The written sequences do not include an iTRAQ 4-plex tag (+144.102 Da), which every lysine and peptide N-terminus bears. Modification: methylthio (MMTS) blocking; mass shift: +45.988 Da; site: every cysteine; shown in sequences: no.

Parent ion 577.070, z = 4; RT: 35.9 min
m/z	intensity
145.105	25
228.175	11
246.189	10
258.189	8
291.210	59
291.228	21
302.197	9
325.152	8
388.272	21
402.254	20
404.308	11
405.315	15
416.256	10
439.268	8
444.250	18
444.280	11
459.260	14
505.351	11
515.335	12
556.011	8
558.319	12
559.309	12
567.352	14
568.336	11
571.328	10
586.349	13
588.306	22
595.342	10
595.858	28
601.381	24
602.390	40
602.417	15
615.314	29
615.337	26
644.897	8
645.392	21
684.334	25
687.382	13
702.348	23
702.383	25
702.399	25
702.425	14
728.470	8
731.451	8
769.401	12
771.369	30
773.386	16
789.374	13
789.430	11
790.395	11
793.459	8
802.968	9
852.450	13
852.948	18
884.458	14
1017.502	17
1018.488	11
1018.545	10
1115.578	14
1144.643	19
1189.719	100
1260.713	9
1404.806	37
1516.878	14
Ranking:
- LGENGSSLDVGEKEPTIK (firm)
PTMs: only the fixed ones
Calculated monoisotopic mass: 2304.2538 Da
Matched intensity: 47%
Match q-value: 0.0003
Residues whose order the peaks leave open: G2-E3, N4-G5, G11-K13, T16-I17
Peak assignments: 291.210 is y1, 505.351 is y3, 602.390 is y4, 731.451 is y5, 1189.719 is y8, 644.897 is y9^2, 702.399 is y10^2, 1516.878 is y11, 258.189 is b1, 444.250 is b3, 615.314 is b5, 702.348 is b6, 789.374 is b7, 1017.502 is b9, 852.450 is b14^2, 586.349 is y8-H2O^2, 793.459 is y12-H2O^2, 684.334 is b6-H2O, 771.369 is b7-H2O, 884.458 is b8-H2O, 416.256 is a3, 588.306 is int(GEKE), 852.948 is b14^2+i

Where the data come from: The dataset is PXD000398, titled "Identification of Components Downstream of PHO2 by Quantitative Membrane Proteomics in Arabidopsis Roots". organism=Arabidopsis thaliana. Root membrane proteins were digested with trypsin, labelled with iTRAQ 4-plex and fractionated by SCX. LC-MS/MS ran on a Waters Q-TOF Premier (replicate 1) or an AB SCIEX TripleTOF 5600 (replicates 2 and 3). Digestion enzyme: trypsin. Instrument: TripleTOF 5600.